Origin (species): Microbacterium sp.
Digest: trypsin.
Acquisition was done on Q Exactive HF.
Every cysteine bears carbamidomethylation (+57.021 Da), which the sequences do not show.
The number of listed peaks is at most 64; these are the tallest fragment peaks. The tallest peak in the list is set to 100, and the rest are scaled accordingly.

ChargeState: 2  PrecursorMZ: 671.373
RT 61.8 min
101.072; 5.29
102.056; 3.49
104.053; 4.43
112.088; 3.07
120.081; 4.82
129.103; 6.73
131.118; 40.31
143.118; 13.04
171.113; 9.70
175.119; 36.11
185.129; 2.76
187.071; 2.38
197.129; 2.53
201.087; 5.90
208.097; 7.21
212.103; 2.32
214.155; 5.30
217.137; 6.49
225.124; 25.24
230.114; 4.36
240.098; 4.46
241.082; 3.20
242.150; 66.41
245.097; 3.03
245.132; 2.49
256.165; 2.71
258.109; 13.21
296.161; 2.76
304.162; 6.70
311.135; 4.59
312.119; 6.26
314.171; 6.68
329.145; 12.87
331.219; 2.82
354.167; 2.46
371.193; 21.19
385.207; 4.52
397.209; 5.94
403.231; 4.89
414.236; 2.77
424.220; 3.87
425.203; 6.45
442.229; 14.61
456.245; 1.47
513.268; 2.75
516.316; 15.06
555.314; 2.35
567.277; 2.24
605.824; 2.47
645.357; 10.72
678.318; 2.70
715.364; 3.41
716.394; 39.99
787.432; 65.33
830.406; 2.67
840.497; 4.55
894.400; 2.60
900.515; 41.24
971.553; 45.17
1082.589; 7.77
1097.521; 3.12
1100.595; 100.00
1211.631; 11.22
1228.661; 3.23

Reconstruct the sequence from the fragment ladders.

The neutral mass calculated from the precursor m/z 671.373 and charge 2+ is 1340.731 Da.

With water plus a proton (19.018) as the starting point, the y ladder from the C-terminus reads:
y1 175.119: +156.101 = R
y2 304.162: +129.043 = E
y3 403.231: +99.069 = V
y4 516.316: +113.085 = L/I
y5 645.357: +129.041 = E
y6 716.394: +71.037 = A
y7 787.432: +71.038 = A
y8 900.515: +113.083 = L/I
y9 971.553: +71.038 = A
y10 1100.595: +129.042 = E
y11 1228.661: +128.066 = Q
Gap from the last y ion to MH+: 113.08 = L/I

Reading from the N-terminal end, the b series starts at a proton (1.007):
b2 242.150: +241.143 = possibly L/I + Q
b3 371.193: +129.043 = E
b4 442.229: +71.036 = A
b5 555.314: +113.085 = L/I

matched_peptide = IQEALAAELVER; calculated_mass = 1340.730 Da. The mass differences alone cannot distinguish L from I.

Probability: 0.99
Matched peaks:
m/z 101.072: immonium Q
m/z 102.056: immonium E
m/z 112.088: immonium R-NH3
m/z 175.119: y1
m/z 185.129: internal AL
m/z 201.087: internal EA
m/z 214.155: a2
m/z 225.124: b2-NH3
m/z 230.114: internal QE-CO
m/z 240.098: internal QE-H2O
m/z 242.150: b2
m/z 256.165: internal ALA
m/z 258.109: internal QE
m/z 296.161: internal EAL-H2O
m/z 304.162: y2
m/z 311.135: internal QEA-H2O
m/z 314.171: internal EAL
m/z 329.145: internal QEA
m/z 354.167: b3-NH3
m/z 371.193: b3
m/z 385.207: internal EALA
m/z 403.231: y3
m/z 414.236: a4
m/z 424.220: b4-H2O
m/z 425.203: b4-NH3
m/z 442.229: b4
m/z 516.316: y4
m/z 555.314: b5
m/z 605.824: y11-H2O²⁺
m/z 645.357: y5
m/z 716.394: y6
m/z 787.432: y7
m/z 900.515: y8
m/z 971.553: y9
m/z 1082.589: y10-H2O
m/z 1100.595: y10
m/z 1211.631: y11-NH3
m/z 1228.661: y11